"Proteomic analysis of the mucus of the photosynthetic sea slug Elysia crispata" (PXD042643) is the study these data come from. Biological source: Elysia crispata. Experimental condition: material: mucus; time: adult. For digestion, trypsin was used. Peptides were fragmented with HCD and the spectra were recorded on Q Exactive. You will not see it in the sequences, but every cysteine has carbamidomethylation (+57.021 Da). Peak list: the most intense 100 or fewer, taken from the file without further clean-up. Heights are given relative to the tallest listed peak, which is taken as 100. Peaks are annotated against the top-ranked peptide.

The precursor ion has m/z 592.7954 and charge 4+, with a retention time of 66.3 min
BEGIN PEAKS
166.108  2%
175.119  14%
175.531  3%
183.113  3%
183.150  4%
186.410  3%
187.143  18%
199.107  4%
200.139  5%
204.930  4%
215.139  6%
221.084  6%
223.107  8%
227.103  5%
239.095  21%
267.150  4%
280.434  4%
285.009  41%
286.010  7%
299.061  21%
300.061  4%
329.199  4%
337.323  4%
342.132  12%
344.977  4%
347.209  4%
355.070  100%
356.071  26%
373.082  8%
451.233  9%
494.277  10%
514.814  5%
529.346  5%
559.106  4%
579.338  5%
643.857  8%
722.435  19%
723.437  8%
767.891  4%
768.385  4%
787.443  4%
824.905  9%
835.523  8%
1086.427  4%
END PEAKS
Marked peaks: 175.119 y(1) +R; 514.814 y(8)^2; 579.338 y(9)^2 +E; 643.857 y(10)^2 +E; 824.905 y(13)^2 +DCS; 200.139 b(2) +AK; 347.209 b(3) +F; 494.277 b(4) +F; 183.113 b(2)-NH3; 329.199 b(3)-H2O
First choice: AKFFPEDCSEELIQEITRR
P(correct): 0.90
Modifications: only the fixed ones; Theoretical neutral mass: 2367.1529 Da; Error: -0.2 ppm; Cleavages seen: 8 of 18; Protein match: FERM domain-containing protein (RRG08_004737, A0AAE1AKJ3); Residues: 83-101; Precursor neutral mass: 2367.152 Da